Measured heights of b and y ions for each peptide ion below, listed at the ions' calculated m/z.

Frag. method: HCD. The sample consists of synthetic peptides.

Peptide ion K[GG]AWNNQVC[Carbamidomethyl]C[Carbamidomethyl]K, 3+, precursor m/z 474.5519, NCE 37
147.1128 : 390 "y1"
307.1435 : 589 "y2"
314.1823 : 330 "b2"
364.6774 : 100 "b5^2+"
467.1741 : 999 "y3"
500.2616 : 300 "b3"
566.2425 : 430 "y4"
614.3045 : 170 "b4"
694.3011 : 130 "y5"
728.3475 : 110 "b5"

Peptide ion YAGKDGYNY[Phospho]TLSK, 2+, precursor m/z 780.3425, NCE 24
147.1128 : 70 "y1"
234.1448 : 250 "y2"
235.1077 : 30 "b2"
347.2289 : 120 "y3"
420.2242 : 140 "b4"
448.2766 : 90 "y4"
535.2511 : 220 "b5"
607.2317 : 30 "b10^2+"
634.7816 : 100 "y10^2+"
663.2923 : 999 "y11^2+"
698.8109 : 210 "y12^2+"
707.2897 : 20 "b12^2+"
1025.4340 : 280 "y8"
1112.4084 : 50 "b9"
1140.4609 : 440 "y9"
1213.4562 : 90 "b10"
1325.5773 : 70 "y11"
1326.5402 : 200 "b11"
1413.5723 : 30 "b12"

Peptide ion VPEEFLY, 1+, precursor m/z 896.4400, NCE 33
182.0812 : 50 "y1"
197.1284 : 360 "b2"
295.1652 : 150 "y2"
326.1711 : 360 "b3"
455.2137 : 999 "b4"
571.2762 : 40 "y4"
602.2820 : 639 "b5"
715.3661 : 310 "b6"
797.3716 : 280 "y6"

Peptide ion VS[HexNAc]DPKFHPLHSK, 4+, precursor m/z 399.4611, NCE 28
147.1128 : 50 "y1"
234.1448 : 120 "y2"
291.1739 : 130 "y5^2+"
364.2101 : 180 "y9^3+"
371.2037 : 110 "y3"
433.2376 : 10 "y7^2+"
484.2878 : 60 "y4"
497.2851 : 90 "y8^2+"
545.8115 : 999 "y9^2+"
581.3406 : 290 "y5"
603.3250 : 50 "y10^2+"
718.3995 : 80 "y6"
865.4679 : 150 "y7"
993.5629 : 20 "y8"

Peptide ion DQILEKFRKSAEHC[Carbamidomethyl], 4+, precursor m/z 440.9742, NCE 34
179.0485 : 999 "y1"
244.0928 : 380 "b2"
316.1074 : 260 "y2"
345.4994 : 30 "y8^3+"
357.1768 : 30 "b3"
388.1977 : 50 "y9^3+"
431.2119 : 50 "y10^3+"
437.7371 : 20 "b7^2+"
444.2112 : 40 "y7^2+"
445.1500 : 30 "y3"
468.9066 : 410 "y11^3+"
470.2609 : 40 "b4"
506.6013 : 140 "y12^3+"
516.1871 : 40 "y4"
517.7454 : 210 "y8^2+"
549.2875 : 20 "y13^3+"
581.7929 : 250 "y9^2+"
603.2191 : 30 "y5"
623.3511 : 20 "b10^2+"
646.3142 : 340 "y10^2+"
702.8563 : 220 "y11^2+"
731.3141 : 10 "y6"

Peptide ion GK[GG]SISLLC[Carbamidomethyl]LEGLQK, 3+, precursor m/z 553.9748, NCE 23
147.1128 : 160 "y1"
275.1714 : 90 "y2"
287.6634 : 10 "y5^2+"
300.1666 : 70 "b2"
344.2054 : 140 "y6^2+"
350.7030 : 100 "b6^2+"
387.1987 : 80 "b3"
388.2554 : 50 "y3"
407.2451 : 270 "b7^2+"
424.2207 : 669 "y7^2+"
445.2769 : 470 "y4"
480.7628 : 390 "y8^2+"
487.2604 : 200 "b8^2+"
500.2827 : 110 "b4"
537.3048 : 40 "y9^2+"
543.8024 : 80 "b9^2+"
574.3195 : 699 "y5"
580.8208 : 40 "y10^2+"
587.3148 : 180 "b5"
608.3237 : 50 "b10^2+"
636.8345 : 20 "b11^2+"
637.3629 : 30 "y11^2+"
680.8788 : 10 "y12^2+"
687.4036 : 739 "y6"
693.3765 : 20 "b12^2+"
700.3988 : 999 "b6"
757.4058 : 30 "b13^2+"
813.4828 : 380 "b7"
847.4342 : 939 "y7"
960.5182 : 120 "y8"
973.5135 : 120 "b8"
1086.5975 : 20 "b9"

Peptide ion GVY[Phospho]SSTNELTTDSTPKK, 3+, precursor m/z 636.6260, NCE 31
147.1128 : 120 "y1"
157.0972 : 160 "b2"
275.2078 : 40 "y2"
372.2605 : 370 "y3"
388.7111 : 30 "y7^2+"
400.1268 : 180 "b3"
439.2349 : 90 "y8^2+"
473.3082 : 50 "y4"
487.1588 : 90 "b4"
560.3402 : 180 "y5"
574.1909 : 20 "b5"
617.3197 : 10 "y11^2+"
667.8436 : 20 "y12^2+"
675.2385 : 50 "b6"
675.3672 : 220 "y6"
711.3596 : 20 "y13^2+"
754.8755 : 60 "y14^2+"
776.4149 : 509 "y7"
789.2815 : 130 "b7"
876.3904 : 180 "y15^2+"
877.4625 : 999 "y8"
918.3241 : 330 "b8"
990.5466 : 250 "y9"
1119.5892 : 70 "y10"

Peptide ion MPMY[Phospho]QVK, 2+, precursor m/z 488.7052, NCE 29
147.1128 : 50 "y1"
229.1005 : 30 "b2"
246.1812 : 10 "y2"
360.1410 : 20 "b3"
374.2398 : 10 "y3"
374.6586 : 10 "y5^2+"
423.1850 : 999 "y6^2+"
617.2695 : 100 "y4"
731.2292 : 10 "b5"
748.3099 : 210 "y5"
845.3627 : 470 "y6"

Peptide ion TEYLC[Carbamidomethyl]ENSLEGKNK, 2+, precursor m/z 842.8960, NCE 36
147.1128 : 40 "y1"
231.0975 : 999 "b2"
261.1557 : 190 "y2"
389.2507 : 50 "y3"
394.1609 : 400 "b3"
446.2722 : 320 "y4"
507.2449 : 40 "b4"
575.3148 : 160 "y5"
589.7772 : 60 "y10^2+"
646.3192 : 20 "y11^2+"
688.3988 : 70 "y6"
727.8508 : 10 "y12^2+"
775.4308 : 120 "y7"
889.4738 : 170 "y8"
1018.5164 : 150 "y9"
1178.5470 : 300 "y10"
1291.6311 : 100 "y11"
1454.6945 : 40 "y12"

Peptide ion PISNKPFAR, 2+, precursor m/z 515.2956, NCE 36
175.1190 : 280 "y1"
211.1441 : 110 "b2"
246.1561 : 20 "y2"
298.1761 : 60 "b3"
309.6897 : 10 "y5^2+"
393.2245 : 40 "y3"
410.2272 : 70 "y7^2+"
412.2191 : 10 "b4"
466.7693 : 50 "y8^2+"
490.2773 : 480 "y4"
540.3140 : 10 "b5"
732.4152 : 130 "y6"
819.4471 : 999 "y7"
932.5312 : 190 "y8"

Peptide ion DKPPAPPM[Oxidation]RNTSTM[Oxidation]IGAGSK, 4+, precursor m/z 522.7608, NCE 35
147.1128 : 490 "y1"
181.6053 : 10 "y4^2+"
210.1161 : 10 "y5^2+"
234.1448 : 150 "y2"
244.1292 : 220 "b2"
255.1396 : 40 "b5^2+"
266.6581 : 30 "y6^2+"
291.1663 : 290 "y3"
303.6659 : 40 "b6^2+"
340.1758 : 30 "y7^2+"
341.1819 : 140 "b3"
362.2034 : 200 "y4"
390.6996 : 40 "y8^2+"
419.2249 : 999 "y5"
434.2157 : 20 "y9^2+"
438.2347 : 120 "b4"
494.9062 : 50 "y14^3+"
509.2718 : 649 "b5"
527.2571 : 430 "y15^3+"
532.3090 : 509 "y6"
583.2870 : 50 "y17^3+"
606.3246 : 20 "b6"
611.3058 : 130 "b11^2+"
654.8219 : 70 "b12^2+"
658.3363 : 40 "y19^3+"
679.3444 : 130 "y7"
705.3457 : 90 "b13^2+"
741.8556 : 250 "y14^2+"
778.8634 : 100 "b14^2+"
780.3920 : 60 "y8"
790.3820 : 100 "y15^2+"

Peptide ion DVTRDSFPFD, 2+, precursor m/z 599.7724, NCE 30
134.0448 : 30 "y1"
215.1026 : 20 "b2"
281.1132 : 80 "y2"
378.1660 : 400 "y3"
411.1931 : 20 "b7^2+"
459.7194 : 80 "b8^2+"
525.2344 : 10 "y4"
587.2784 : 10 "b5"
674.3104 : 80 "b6"
821.3788 : 999 "b7"
984.4421 : 60 "y8"
1065.5000 : 20 "b9"